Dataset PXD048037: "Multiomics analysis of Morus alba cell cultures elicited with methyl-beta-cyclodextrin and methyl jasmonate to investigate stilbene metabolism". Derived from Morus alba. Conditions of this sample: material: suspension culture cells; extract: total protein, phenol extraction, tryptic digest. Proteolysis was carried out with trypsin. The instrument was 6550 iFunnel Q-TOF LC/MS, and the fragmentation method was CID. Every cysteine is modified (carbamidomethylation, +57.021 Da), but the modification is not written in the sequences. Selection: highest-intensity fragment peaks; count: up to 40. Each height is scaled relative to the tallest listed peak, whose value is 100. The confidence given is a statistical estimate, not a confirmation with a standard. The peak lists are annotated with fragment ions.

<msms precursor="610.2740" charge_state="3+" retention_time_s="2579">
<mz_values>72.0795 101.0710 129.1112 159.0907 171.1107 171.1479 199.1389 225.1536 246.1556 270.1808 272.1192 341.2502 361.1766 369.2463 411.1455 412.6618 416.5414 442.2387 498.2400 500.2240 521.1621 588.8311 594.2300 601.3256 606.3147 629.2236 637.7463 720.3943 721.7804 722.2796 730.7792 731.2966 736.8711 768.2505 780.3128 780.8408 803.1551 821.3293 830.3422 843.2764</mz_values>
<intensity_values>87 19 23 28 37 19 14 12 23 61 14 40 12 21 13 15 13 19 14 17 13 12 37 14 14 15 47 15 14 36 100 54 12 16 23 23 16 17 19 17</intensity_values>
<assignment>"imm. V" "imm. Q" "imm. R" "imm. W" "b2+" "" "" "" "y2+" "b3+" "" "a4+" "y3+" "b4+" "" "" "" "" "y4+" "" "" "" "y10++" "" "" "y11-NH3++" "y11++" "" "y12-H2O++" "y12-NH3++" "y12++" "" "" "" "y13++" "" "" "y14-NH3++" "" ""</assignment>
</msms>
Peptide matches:
1) GIVVWSGNDDQCHDAR, probability 0.99
PTMs: only the fixed ones; Molecular formula: C75H113N25O27S; Monoisotopic mass: 1827.7958 Da; Precursor mass error: +2.4 ppm; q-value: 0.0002; Precursor neutral mass: 1827.800 Da